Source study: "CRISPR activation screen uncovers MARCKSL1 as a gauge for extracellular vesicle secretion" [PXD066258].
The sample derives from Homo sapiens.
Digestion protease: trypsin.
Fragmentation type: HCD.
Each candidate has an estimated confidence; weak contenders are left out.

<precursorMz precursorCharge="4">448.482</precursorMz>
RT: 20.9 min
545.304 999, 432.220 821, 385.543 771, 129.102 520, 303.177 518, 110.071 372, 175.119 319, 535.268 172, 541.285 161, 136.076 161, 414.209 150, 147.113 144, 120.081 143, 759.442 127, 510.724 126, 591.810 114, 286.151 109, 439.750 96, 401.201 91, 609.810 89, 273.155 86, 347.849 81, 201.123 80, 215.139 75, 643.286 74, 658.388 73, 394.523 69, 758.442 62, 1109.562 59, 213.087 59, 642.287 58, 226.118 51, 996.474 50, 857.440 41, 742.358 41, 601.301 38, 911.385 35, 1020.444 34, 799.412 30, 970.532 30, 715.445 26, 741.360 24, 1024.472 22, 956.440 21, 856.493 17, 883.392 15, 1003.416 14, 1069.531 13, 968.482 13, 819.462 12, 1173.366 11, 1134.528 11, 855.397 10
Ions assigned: 175.119: y(1), 213.087: b(2)-CH4SO, 273.155: y(4)(2+), 286.151: y(2)-NH3, 303.177: y(2), 414.209: y(3)-H2O, 432.220: y(3), 510.724: b(8)(2+), 545.304: y(4), 658.388: y(5), 956.440: b(8)-CH4SO, 1003.416: b(8)-NH3, 1020.444: b(8), 1069.531: b(9)-CH4SO
ID: M(ox)ENERTKDLIIEQR, probability 0.90
Elemental formula: C73H127N23O27S
Calculated monoisotopic mass: 1789.8992 Da
Backbone bonds with an ion: 6 of 13
Precursor neutral mass: 1789.899 Da
Residues whose order the peaks leave open: M1-D8